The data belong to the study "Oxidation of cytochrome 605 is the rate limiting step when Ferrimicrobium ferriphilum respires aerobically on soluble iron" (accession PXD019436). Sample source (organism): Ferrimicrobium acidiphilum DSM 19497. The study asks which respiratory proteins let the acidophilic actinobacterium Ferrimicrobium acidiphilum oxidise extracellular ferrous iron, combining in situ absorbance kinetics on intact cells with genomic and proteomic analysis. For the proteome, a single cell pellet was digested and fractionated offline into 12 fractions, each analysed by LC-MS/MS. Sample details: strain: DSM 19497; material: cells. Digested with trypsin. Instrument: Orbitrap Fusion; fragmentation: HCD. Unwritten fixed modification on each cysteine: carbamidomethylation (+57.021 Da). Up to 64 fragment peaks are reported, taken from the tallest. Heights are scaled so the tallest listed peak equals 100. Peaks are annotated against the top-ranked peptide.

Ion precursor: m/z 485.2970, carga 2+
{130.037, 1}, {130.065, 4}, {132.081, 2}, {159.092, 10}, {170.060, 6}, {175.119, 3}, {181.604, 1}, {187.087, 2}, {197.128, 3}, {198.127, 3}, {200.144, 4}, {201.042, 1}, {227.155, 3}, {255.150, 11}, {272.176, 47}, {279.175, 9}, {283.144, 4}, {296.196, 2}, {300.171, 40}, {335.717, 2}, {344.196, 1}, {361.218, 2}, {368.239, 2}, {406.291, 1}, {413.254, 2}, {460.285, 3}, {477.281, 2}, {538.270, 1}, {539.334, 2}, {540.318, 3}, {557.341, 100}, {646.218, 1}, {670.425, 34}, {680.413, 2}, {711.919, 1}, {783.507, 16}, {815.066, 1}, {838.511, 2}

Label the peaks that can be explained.
175.119 = y(1), 361.218 = y(3), 460.285 = y(4), 557.341 = y(5), 279.175 = y(5)^2, 670.425 = y(6), 335.717 = y(6)^2, 783.507 = y(7), 300.171 = b(2), 413.254 = b(3), 344.196 = y(3)-NH3, 539.334 = y(5)-H2O, 540.318 = y(5)-NH3, 272.176 = a(2), 197.128 = internal PV, 296.196 = internal PVV, 159.092 = immonium W

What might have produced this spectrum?
WLIPVVSR
P(correct): 99%

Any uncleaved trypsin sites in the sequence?
The peptide contains none.

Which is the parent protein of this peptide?
Aminopeptidase (pepN, A0A0D8FXE1), residues 487 to 494.